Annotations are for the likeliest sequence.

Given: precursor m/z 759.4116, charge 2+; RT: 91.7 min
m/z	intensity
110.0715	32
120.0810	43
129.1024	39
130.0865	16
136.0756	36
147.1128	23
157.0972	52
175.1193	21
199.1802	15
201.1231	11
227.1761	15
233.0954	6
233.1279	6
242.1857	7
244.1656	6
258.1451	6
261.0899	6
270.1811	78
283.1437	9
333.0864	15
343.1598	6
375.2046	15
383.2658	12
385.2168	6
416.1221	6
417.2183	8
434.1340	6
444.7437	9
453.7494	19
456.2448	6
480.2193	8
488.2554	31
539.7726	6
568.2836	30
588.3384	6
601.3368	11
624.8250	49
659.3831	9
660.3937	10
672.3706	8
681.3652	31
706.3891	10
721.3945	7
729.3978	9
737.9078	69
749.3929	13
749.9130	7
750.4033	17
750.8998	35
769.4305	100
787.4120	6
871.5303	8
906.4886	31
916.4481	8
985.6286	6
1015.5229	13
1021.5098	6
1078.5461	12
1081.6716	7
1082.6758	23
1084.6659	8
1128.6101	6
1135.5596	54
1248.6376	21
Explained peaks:
  175.1193 y1
  417.2183 y3
  488.2554 y4
  601.3368 y5
  672.3706 y6
  769.4305 y7
  385.2168 y7 2+
  906.4886 y8
  453.7494 y8 2+
  1021.5098 y9
  1078.5461 y10
  539.7726 y10 2+
  1135.5596 y11
  568.2836 y11 2+
  1248.6376 y12
  624.8250 y12 2+
  681.3652 y13 2+
  157.0972 b1
  270.1811 b2
  383.2658 b3
  749.3929 b7
  375.2046 b7 2+
  129.1024 a1
  242.1857 a2
  721.3945 a7
  750.4033 precursor-H2O 2+
  750.8998 precursor-NH3 2+
  199.1802 int LL-CO
  227.1761 int LL
  343.1598 int LGGD
  110.0715 Imm-H
Best hit: [+43.0058]-LLLGGDHPAIAQNR - 0.85 / none of these - 0.15
Mods: carbamylation on the N-terminus | Explained intensity: 65% | Backbone bonds with an ion: 12 of 13 | Protein: Aspartate aminotransferase (NEMVEDRAFT_v1g246662, A7SPW2) | Location: 90-103 | Organism: Nematostella vectensis | Measured neutral mass: 1516.809 Da | Residues whose order the peaks leave open: Q12-N13

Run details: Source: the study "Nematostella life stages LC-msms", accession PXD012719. The sample was sourced from Nematostella vectensis. Cleaved with trypsin. Instrument: Q Exactive; fragmentation: HCD.